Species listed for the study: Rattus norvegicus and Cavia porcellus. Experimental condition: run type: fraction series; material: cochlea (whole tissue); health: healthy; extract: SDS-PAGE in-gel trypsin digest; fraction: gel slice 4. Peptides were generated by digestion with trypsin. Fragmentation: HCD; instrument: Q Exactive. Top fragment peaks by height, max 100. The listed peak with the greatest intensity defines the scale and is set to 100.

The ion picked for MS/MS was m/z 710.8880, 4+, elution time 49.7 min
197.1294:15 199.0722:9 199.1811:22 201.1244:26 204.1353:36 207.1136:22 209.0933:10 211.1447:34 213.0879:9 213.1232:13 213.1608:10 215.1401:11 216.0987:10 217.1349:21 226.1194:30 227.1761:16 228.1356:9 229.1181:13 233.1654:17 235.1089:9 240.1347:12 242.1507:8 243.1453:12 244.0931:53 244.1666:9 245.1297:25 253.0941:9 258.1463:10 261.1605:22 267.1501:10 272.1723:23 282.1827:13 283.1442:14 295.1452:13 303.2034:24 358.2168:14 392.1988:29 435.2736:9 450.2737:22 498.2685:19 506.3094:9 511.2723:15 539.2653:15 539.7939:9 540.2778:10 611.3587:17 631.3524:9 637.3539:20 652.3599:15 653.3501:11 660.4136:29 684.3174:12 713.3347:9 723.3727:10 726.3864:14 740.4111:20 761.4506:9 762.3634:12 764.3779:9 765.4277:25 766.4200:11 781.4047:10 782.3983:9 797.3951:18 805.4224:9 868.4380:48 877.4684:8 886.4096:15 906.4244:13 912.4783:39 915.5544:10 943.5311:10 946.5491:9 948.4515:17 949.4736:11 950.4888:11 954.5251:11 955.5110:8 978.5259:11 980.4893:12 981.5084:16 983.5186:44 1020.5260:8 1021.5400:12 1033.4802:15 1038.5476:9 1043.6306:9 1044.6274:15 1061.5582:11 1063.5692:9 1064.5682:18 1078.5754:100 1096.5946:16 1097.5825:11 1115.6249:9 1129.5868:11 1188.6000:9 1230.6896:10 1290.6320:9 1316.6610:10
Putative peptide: (cam)-LSFNKPFFFLIIDHSTDTPLFVGK [40%]
Observed mass: 2839.523 Da
What each peak is:
y2+	204.14
b2-H2O+	240.13
b2+	258.15
y5++	282.18
y3+	303.20
y4+	450.27
y6+	660.41
b8+	1038.55
y10+	1064.57
y19++	1097.58
y12+	1316.66